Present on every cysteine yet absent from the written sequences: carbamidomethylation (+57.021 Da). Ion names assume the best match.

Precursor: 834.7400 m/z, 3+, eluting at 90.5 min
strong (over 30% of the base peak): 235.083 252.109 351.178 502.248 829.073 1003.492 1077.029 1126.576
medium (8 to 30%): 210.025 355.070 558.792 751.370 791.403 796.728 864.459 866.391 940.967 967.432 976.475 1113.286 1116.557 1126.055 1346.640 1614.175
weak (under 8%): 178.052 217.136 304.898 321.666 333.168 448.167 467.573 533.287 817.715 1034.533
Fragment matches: 235.083: b2-NH3, 252.109: b2, 333.168: b3-H2O, 351.178: b3, 502.248: y8²⁺, 533.287: b5-H2O, 558.792: y9²⁺, 751.370: b7, 791.403: y6, 796.728: y20³⁺, 829.073: precursor-NH3³⁺, 864.459: b8, 940.967: y15²⁺, 976.475: y16²⁺, 1003.492: y8, 1116.557: y9, 1126.055: y19²⁺, 1346.640: y11
Peptide matches:
#1 NHVSIAELYETELPDKEQCVK, almost certain, 99%
Modifications: only the fixed ones
Calculated monoisotopic mass: 2501.2108 Da
Mass error: -5.0 ppm
Explained intensity: 65%
Bond coverage: 11 of 20
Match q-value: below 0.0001
From protein: Alpha-soluble NSF attachment protein (snap-1, Q18921)
Residues: 122-142
Protein's organism: Caenorhabditis elegans
Order not fixed by the main ion series: S4-I5, Y9-E10, T11-E12, P14-D15, K16-K21

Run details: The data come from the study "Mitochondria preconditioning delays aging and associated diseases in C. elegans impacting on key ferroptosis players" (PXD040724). This one is from Caenorhabditis elegans. The study asks whether mild iron depletion, through frataxin silencing or the iron chelator bipyridine, protects C. elegans against hypoxia-, age- and proteotoxicity-induced neuromuscular decline, possibly by counteracting ferroptosis. Proteomics of worm lysates was used to examine the mechanism. Experimental condition: material: whole worms; extract: tryptic digest of worm lysate. Proteolytic enzyme: trypsin. Measured on Q Exactive.